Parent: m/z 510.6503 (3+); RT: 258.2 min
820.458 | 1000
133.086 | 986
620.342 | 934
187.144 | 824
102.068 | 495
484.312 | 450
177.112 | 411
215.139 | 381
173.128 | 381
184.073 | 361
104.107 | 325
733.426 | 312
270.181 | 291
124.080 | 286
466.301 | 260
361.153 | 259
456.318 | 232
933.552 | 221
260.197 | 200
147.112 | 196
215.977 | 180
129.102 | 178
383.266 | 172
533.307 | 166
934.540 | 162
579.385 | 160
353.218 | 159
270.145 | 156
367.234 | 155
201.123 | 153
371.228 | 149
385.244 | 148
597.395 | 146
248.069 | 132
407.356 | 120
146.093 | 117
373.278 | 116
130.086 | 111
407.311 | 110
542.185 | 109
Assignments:
820.458 → y7
620.342 → y5
187.144 → y3(2+)
484.312 → b5
215.139 → b2
173.128 → int. LS-CO
733.426 → y6
270.181 → int. LGV
466.301 → b5-H2O
361.153 → int. ISC[Carbamidomethyl]
456.318 → a5
260.197 → y2
147.112 → y1
129.102 → y1-H2O
383.266 → int. LLGV
533.307 → y4
579.385 → b6-H2O
367.234 → b4-H2O
201.123 → int. LS
385.244 → b4
597.395 → b6
248.069 → int. SC[Carbamidomethyl]
373.278 → y3
130.086 → y1-NH3
Best hit: TLLGVILSISC[Carbamidomethyl]LLK (99%)
Chemical formula: C70H128N16O19S | Monoisotopic mass: 1528.9262 Da | Cleavages seen: 11 of 13 | Protein match: Ubiquitin conjugation factor E4 A (UBE4A, Q14139) | Protein positions: 328-341 | Organism: Homo sapiens | Precursor neutral mass: 1528.929 Da

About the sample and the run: Organism: Homo sapiens. Experimental condition: material: cell line; strain: OVCA433. Protein digestion was performed with trypsin. Fragmentation method: HCD.